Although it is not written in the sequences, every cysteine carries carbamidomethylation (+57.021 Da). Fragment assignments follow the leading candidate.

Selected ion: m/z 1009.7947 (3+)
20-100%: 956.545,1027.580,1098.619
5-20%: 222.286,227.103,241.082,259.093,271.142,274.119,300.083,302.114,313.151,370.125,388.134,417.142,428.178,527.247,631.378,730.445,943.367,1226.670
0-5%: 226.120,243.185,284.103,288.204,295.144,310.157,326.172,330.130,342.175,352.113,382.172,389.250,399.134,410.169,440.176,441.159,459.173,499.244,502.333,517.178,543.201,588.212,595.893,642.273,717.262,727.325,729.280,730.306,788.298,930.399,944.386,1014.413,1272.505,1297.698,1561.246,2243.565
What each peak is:
y2	288.20
y3	389.25
y4	502.33
y5	631.38
y6	730.45
y8	956.55
y9	1027.58
y10	1098.62
y11	1226.67
y12	1297.70
b2	302.11
b3	417.14
b6	729.28
b8	943.37
b9	1014.41
b11	1272.51
b2-H2O	284.10
b3-H2O	399.13
a2	274.12
int. PE	227.10
int. EE-H2O	241.08
int. EE	259.09
int. AAQ	271.14
int. PSQ	313.15
int. PEV	326.17
int. AEE	330.13
int. AAQA	342.18
int. EEE-H2O	370.13
int. EEE	388.13
int. DPSQ	428.18
int. AEEE	459.17
int. EEEE	517.18
int. PSQDV	527.25
Proposed peptide: DWDPSQDVAEEEEEAAQAAPEVELTIR
Certainty: 99%
Mods: none | Calculated mass: 3026.3629 Da | Matched intensity: 86% | Bonds covered: 16 of 26 | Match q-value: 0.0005 | Taxon: Sordaria macrospora | Neutral mass: 3026.362 Da | Residues the ladder does not order: D1-W2, P4-Q6, D7-V8, E12-A15, P20-E21, I26-R27

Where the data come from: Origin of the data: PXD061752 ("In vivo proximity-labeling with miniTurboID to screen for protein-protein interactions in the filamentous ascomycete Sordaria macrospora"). Organism of origin: Sordaria macrospora. Mycelium grown 3 days in BMM, biotin pulse; lysis, Strep-Tactin affinity capture of biotinylated proteins, SDS-PAGE, in-gel trypsin digestion, C18 StageTips; nanoLC C18 on Q Exactive HF, data-dependent top10 HCD; MaxQuant LFQ. Sample details: material: mycelium, biotin affinity-enriched proteins; medium: Biomalt maize medium. The protease used was trypsin. For these measurements the instrument was Q Exactive HF. Processing: isotope clusters collapsed and converted to charge 1; other peaks left as measured.